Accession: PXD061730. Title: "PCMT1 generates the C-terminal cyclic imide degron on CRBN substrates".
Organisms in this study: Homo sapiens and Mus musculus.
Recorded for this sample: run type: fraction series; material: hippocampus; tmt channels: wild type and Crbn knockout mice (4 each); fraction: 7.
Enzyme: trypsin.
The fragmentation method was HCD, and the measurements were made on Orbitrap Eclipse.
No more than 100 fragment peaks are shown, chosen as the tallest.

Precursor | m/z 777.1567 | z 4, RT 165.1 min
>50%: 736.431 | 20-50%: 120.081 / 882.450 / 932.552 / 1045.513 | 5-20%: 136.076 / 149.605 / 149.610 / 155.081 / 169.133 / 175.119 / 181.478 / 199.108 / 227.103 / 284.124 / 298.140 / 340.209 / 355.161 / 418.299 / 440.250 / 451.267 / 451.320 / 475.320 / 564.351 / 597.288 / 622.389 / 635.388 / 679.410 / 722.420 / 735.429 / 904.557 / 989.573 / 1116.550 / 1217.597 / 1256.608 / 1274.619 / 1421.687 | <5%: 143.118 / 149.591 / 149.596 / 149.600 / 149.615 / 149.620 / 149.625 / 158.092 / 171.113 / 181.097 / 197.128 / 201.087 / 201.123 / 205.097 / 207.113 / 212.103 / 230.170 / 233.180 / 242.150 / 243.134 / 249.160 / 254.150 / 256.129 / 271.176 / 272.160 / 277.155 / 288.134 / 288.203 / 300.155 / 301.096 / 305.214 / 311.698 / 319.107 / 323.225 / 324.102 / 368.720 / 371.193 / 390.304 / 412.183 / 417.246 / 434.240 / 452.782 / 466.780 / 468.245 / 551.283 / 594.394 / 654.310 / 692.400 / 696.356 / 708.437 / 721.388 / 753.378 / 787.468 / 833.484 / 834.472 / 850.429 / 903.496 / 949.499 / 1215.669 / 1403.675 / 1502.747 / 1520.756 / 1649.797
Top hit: [TMTpro]-LGFGGPVGPEAGLEVFGTAYC[Carbamidomethyl]SALYLR, probability 99%
Modifications: a TMTpro tag on the N-terminus and carbamidomethylation on C21; Calculated monoisotopic mass: 3104.5966 Da; Explained intensity: 82%; Bonds covered: 23 of 26; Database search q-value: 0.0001; Species: Mus musculus; Residues whose order the peaks leave open: P9-E10, A11-L13
Peak annotations: y_1+ +R 175.12, y_2+ +L 288.20, y_3+ +Y 451.27, y_4+ +L 564.35, y_5+ +A 635.39, y_6+ +S 722.42, y_7+ +C[Carbamidomethyl] 882.45, y_8+ +Y 1045.51, y_9+ +A 1116.55, y_10+ +T 1217.60, y_11+ +G 1274.62, y_12+ +F 1421.69, y_13+ +V 1520.76, y_14+ +E 1649.80, b_1+ +[TMTpro]-L 418.30, b_2+ +G 475.32, b_3+ +F 622.39, b_4+ +G 679.41, b_5+ +G 736.43, b_6+ +P 833.48, b_7+ +V 932.55, b_8+ +G 989.57, b_10+ +PE 1215.67, y_1-NH3+ 158.09, y_2-NH3+ 271.18, y_3-NH3+ 434.24, y_11-H2O+ 1256.61, y_12-H2O+ 1403.68, y_13-H2O+ 1502.75, a_1+ 390.30, a_3+ 594.39, a_5+ 708.44, a_7+ 904.56, internal GL-CO 143.12, internal GP 155.08, internal PV-CO 169.13, internal GL 171.11, internal PV 197.13, internal PE-CO 199.11, internal EA 201.09, internal GF 205.10, internal GGP 212.10, internal PE 227.10, internal AGL 242.15, internal LE 243.13, internal LY-CO 249.16, internal GPV 254.15, internal SAL 272.16, internal LY 277.16, internal GPE 284.12, internal PEA 298.14, internal GLE 300.16, internal C[Carbamidomethyl]SA-H2O 301.10, internal C[Carbamidomethyl]SA 319.11, internal YC[Carbamidomethyl] 324.10, internal GPEA 355.16, internal EAGL 371.19, internal PEAGL 468.25, internal PVGPEA 551.28, internal PEAGLE 597.29, Imm-F 120.08, Imm-Y 136.08, intact tag 305.21